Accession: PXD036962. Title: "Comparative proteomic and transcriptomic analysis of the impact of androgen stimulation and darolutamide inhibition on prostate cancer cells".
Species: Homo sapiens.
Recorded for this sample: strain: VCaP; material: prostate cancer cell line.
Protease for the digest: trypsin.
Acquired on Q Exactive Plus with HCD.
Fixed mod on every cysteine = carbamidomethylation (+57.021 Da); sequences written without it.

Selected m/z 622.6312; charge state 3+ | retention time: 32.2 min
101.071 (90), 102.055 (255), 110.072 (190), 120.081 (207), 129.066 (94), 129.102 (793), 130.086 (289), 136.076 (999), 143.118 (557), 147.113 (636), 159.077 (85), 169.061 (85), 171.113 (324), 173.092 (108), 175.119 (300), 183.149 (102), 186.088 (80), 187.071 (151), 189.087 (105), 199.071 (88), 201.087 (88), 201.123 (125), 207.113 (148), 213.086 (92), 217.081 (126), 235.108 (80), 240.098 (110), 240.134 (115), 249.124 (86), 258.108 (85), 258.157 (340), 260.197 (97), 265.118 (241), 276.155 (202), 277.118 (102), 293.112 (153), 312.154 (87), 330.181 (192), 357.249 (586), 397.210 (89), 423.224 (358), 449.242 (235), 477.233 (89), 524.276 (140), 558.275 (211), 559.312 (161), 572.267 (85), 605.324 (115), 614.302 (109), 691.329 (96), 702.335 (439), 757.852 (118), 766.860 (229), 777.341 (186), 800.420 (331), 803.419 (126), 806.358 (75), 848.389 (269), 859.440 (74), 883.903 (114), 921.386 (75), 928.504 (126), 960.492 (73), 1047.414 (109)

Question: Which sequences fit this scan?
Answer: VAYEGSDSEKGEGAEPLK (prob. 99%)

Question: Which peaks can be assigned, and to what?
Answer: y1 +K = 147.11, y2 +L = 260.20, y3 +P = 357.25, y8 = 800.42, y9 +K = 928.50, y14++ = 702.34, y15++ +E = 766.86, y16++ +Y = 848.39, y17++ +A = 883.90, b2 +VA = 171.11, y1-H2O = 129.10, y1-NH3 = 130.09, y15-H2O++ = 757.85, a2 = 143.12, int GA-CO = 101.07, int GA = 129.07, int EG-CO = 159.08, int EG-H2O = 169.06, int AE-CO = 173.09, int EG = 187.07, int SE-CO = 189.09, int SE-H2O = 199.07, int AE = 201.09, int AY-CO = 207.11, int SE = 217.08, int AY = 235.11, int EGA-H2O = 240.10, int EGA = 258.11, int YE-CO = 265.12, int YE = 293.11, imm. E = 102.06, imm. Y = 136.08

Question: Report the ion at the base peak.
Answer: Ion imm. Y is the peak at m/z 136.076: the immonium ion of tyrosine.

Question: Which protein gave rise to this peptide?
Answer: Endonuclease III-like protein 1 (NTHL1, P78549), residues 58 to 75.

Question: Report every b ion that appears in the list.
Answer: b2.

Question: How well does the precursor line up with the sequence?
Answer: Calc. m/z 622.6303, error +1.5 ppm.